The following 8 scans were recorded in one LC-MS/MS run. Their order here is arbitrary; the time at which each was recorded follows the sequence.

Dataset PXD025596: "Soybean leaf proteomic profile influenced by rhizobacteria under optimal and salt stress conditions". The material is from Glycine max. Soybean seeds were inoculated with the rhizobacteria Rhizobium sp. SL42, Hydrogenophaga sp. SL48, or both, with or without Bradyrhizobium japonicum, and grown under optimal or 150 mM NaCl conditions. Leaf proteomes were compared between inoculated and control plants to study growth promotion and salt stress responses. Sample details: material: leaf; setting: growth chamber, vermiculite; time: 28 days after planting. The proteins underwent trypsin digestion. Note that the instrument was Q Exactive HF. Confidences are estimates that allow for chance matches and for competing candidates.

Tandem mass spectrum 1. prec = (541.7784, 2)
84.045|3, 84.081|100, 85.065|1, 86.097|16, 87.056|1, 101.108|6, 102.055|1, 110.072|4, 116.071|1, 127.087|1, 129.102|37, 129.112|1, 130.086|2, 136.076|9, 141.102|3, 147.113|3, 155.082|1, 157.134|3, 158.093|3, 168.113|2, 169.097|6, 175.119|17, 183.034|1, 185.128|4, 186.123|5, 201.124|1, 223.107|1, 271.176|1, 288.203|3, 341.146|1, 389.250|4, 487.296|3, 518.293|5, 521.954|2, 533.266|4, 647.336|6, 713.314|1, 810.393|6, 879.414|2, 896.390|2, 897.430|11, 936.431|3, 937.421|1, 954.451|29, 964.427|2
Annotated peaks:
y1 +R 175.119
y2 +I 288.203
y3 +T 389.250
y4 +E 518.293
y5 +E 647.336
y6 +Y 810.393
y7 +S 897.430
y8 +G 954.451
b2 +KG 186.123
y1-NH3 158.093
y2-NH3 271.176
y7-H2O 879.414
y8-NH3 937.421
b2-H2O 168.113
b2-NH3 169.097
a1 101.108
precursor-NH3 2+ 533.266
Imm-E-H2O 84.045
Imm-K-NH3 84.081
Imm-L/I 86.097
Imm-E 102.055
Imm-R 129.112
Imm-Y 136.076
Candidate: KGSYEETIR
Chance of being right: 0.99
Could also be: none found
RT (min): 41.4

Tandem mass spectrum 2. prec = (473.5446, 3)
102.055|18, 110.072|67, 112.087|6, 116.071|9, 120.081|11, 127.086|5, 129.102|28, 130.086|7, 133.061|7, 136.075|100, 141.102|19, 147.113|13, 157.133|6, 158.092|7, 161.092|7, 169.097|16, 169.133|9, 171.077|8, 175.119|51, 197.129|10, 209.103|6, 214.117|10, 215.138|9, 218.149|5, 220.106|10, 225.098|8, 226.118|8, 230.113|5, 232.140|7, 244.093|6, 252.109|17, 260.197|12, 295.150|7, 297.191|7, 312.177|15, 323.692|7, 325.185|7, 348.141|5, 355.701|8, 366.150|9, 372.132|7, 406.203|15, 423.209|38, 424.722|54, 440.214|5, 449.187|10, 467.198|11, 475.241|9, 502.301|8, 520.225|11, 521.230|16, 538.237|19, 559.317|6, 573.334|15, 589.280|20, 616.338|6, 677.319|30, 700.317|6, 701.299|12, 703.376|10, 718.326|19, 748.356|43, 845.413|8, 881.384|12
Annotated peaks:
y1 +R 175.119
y2 +H 312.177
y3 +Y 475.241
y4 +N 589.280
y5 +E 718.326
y6 +Y 881.384
b2 +HN 252.109
b3 +N 366.150
b4 +T 467.198
b5 +A 538.237
b6 +Y 701.299
y1-NH3 158.092
y5-H2O 700.317
b3-H2O 348.141
b4-H2O 449.187
b4-H2O 2+ 225.098
b5-H2O 520.225
int. EN 244.093
Imm-E 102.055
Imm-H 110.072
Imm-R-NH3 112.087
Imm-Y 136.075
Candidate: HNNTAYENYHR
Chance of being right: 0.99
Could also be: none found
Probable co-eluting peptide: VPAGVDSGSR (2+), giving b2 197.129, b4 325.185, y4 406.203, y5 521.230, y7 677.319, y8 748.356, y9 845.413
RT (min): 36.1

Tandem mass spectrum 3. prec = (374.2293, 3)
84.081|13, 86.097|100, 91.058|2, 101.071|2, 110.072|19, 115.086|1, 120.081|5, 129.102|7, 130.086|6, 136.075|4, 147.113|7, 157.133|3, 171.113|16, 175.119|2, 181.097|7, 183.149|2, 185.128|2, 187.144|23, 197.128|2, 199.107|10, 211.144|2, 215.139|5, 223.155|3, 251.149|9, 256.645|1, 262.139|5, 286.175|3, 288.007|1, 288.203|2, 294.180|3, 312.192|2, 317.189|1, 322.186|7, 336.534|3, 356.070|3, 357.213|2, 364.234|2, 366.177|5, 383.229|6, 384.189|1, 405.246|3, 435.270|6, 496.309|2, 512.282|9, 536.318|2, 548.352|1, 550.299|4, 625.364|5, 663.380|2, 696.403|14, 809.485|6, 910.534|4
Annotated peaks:
y1 +K 147.113
y2 +D 262.139
y4 +HL 512.282
y4 2+ 256.645
y5 +I 625.364
y6 +A 696.403
y7 +L 809.485
y7 2+ 405.246
y8 +T 910.534
y9 3+ +P 336.534
b2 +IP 211.144
b3 +T 312.192
b5 +LA 496.309
y1-H2O 129.102
y1-NH3 130.086
y3-H2O 357.213
b3-H2O 294.180
a2 183.149
int. LA-CO 157.133
int. PT-CO 171.113
int. PT-H2O 181.097
int. LA 185.128
int. TL-CO 187.144
int. TL-H2O 197.128
int. PT 199.107
int. TL 215.139
int. IH-CO 223.155
int. IH 251.149
int. TLA 286.175
int. AIH 322.186
int. IHL 364.234
int. HLD 366.177
int. PTLA 383.229
int. LAIH 435.270
Imm-K-NH3 84.081
Imm-L/I 86.097
Imm-H 110.072
Candidate: IPTLAIHLDK
Chance of being right: 0.99
Could also be: none found
RT (min): 90.4

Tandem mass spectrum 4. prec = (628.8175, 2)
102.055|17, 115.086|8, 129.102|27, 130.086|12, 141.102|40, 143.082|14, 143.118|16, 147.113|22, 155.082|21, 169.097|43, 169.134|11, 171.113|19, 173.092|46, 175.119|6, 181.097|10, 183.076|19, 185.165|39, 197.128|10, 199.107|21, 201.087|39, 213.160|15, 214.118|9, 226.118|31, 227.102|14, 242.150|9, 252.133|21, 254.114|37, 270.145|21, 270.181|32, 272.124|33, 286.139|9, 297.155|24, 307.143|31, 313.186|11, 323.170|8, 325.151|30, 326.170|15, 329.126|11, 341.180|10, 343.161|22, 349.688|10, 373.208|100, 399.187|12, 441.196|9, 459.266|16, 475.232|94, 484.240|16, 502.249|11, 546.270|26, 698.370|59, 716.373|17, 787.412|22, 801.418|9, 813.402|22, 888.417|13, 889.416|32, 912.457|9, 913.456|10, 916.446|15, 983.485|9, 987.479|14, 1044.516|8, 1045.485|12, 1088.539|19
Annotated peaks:
y1 +K 147.113
y2 +C[+57.0215] 307.143
y4 +PA 475.232
y5 +A 546.270
y7 +GL 716.373
y8 +A 787.412
y9 +E 916.446
y11 +TA 1088.539
b2 +AP 169.097
b3 +T 270.145
b4 +A 341.180
y1-H2O 129.102
y1-NH3 130.086
b3-H2O 252.133
b4-H2O 323.170
a2 141.102
a3 242.150
a4 313.186
int. PAC[+57.0215] 329.126
int. PTAE 399.187
Imm-E 102.055
Candidate: APTAEAGLAPAC[+57.0215]K
Chance of being right: 0.99
Could also be: none found
Probable co-eluting peptide: EAAAVDPVEPEK (2+), giving b2 201.087, b3 272.124, b4 343.161, y3 373.208, y4 502.249, y6 698.370, y7 813.402
RT (min): 52.2

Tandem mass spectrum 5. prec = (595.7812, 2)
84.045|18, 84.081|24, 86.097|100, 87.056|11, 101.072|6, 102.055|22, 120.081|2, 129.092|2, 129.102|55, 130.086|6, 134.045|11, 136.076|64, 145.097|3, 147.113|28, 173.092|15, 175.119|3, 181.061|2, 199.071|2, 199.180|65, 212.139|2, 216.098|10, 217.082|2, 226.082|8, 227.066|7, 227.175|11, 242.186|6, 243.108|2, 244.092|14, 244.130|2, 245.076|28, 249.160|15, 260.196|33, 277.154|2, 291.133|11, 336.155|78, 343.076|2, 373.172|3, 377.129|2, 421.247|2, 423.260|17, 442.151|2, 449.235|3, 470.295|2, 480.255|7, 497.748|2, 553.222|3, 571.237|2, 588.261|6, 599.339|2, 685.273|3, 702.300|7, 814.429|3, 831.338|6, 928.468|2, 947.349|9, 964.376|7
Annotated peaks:
y1 +D 134.045
y3 +NE 377.129
y8 964.376
b2 +LI 227.175
b4 +KD 470.295
b5 +E 599.339
b7 +SQ 814.429
b8 +N 928.468
y2-H2O 245.076
y8-NH3 947.349
a2 199.180
int. KDE 373.172
Imm-E-H2O 84.045
Imm-K-NH3 84.081
Imm-L/I 86.097
Imm-N 87.056
Imm-Q 101.072
Imm-E 102.055
Candidate: LIKDESQNED
Chance of being right: 0.99
Could also be: none found
RT (min): 35.1

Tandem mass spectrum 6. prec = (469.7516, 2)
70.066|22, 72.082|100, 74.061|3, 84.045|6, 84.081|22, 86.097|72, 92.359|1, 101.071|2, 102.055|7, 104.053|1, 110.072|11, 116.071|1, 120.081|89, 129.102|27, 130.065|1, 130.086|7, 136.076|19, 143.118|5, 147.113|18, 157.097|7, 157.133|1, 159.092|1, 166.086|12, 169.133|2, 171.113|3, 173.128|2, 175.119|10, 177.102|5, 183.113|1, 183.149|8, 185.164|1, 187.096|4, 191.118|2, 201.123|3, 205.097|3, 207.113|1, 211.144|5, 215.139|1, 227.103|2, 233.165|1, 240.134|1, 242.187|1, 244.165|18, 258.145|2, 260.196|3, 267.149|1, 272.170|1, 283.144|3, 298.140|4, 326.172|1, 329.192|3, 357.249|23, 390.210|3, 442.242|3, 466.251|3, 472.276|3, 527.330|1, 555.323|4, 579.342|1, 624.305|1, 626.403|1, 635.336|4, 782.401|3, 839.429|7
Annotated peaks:
y1 +K 147.113
y2 +I 260.196
y3 +P 357.249
y4 +D 472.276
y5 +Y 635.336
y6 +F 782.401
y7 +G 839.429
b2 +VG 157.097
y1-NH3 130.086
y2-H2O 242.187
a2 129.102
int. GF-CO 177.102
int. PI-CO 183.149
int. GF 205.097
int. PI 211.144
int. DPI 326.172
Imm-P 70.066
Imm-V 72.082
Imm-K-NH3 84.081
Imm-L/I 86.097
Imm-F 120.081
Imm-Y 136.076
Candidate: VGFYDPIK
Chance of being right: 0.99
Could also be: none found
RT (min): 86.0

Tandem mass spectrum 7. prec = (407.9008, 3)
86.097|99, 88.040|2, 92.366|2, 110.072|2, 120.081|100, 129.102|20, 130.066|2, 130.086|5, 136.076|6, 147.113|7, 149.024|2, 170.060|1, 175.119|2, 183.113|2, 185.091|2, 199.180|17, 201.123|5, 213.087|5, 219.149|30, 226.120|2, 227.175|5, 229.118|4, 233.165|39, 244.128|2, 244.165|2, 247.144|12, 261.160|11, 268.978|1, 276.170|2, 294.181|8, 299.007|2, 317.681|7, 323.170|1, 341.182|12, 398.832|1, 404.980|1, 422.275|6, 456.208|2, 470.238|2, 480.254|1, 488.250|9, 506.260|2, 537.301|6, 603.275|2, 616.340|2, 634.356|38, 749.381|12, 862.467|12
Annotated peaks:
y1 +K 147.113
y2 +F 294.181
y3 +K 422.275
y4 +D 537.301
y5 +P 634.356
y5 2+ 317.681
y6 +D 749.381
y7 +L 862.467
b2 +VF 247.144
y1-H2O 129.102
y1-NH3 130.086
y2-H2O 276.170
y5-H2O 616.340
a2 219.149
int. DP-CO 185.091
int. IL-CO 199.180
int. LD-CO 201.123
int. DP 213.087
int. IL 227.175
int. LD 229.118
int. FI-CO 233.165
int. DK 244.128
int. FI 261.160
int. PDK 341.182
int. DPDK 456.208
int. PDKF 488.250
Imm-L/I 86.097
Imm-D 88.040
Imm-F 120.081
Candidate: VFILDPDKFK
Chance of being right: 0.99
Could also be: none found
RT (min): 97.7

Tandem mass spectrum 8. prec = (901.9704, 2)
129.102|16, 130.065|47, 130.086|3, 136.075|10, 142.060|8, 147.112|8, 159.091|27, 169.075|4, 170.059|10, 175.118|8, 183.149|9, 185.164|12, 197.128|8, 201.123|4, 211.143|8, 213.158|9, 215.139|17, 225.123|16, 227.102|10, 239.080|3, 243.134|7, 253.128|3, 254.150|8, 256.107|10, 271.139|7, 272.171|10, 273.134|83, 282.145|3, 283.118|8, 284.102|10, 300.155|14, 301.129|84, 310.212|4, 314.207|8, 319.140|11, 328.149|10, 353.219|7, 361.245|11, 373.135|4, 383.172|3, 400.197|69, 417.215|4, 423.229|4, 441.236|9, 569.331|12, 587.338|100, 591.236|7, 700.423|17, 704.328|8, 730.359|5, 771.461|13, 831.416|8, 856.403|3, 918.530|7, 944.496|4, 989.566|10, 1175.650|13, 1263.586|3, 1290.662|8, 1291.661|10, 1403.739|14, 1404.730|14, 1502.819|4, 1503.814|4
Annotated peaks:
y1 +K 147.112
y3 +TL 361.245
y5 +PE 587.338
y6 +L 700.423
y7 +A 771.461
y8 +F 918.530
y9 +A 989.566
y12 +DGE 1290.662
y13 +L 1403.739
y14 +V 1502.819
b2 +NW 301.129
b3 +V 400.197
y1-H2O 129.102
y1-NH3 130.086
y5-H2O 569.331
b2-H2O 283.118
b2-NH3 284.102
b3-NH3 383.172
a2 273.134
int. LP-CO 183.149
int. VL-CO 185.164
int. TL-H2O 197.128
int. LP 211.143
int. VL 213.158
int. TL 215.139
int. PE 227.102
int. PET 328.149
int. DGEA 373.135
int. LPET 441.236
Imm-W 159.091
y12 isotope 1291.661
y13 isotope 1404.730
y14 isotope 1503.814
Candidate: NWVLDGEAFALPETLK
Chance of being right: 0.99
Could also be: none found
RT (min): 121.7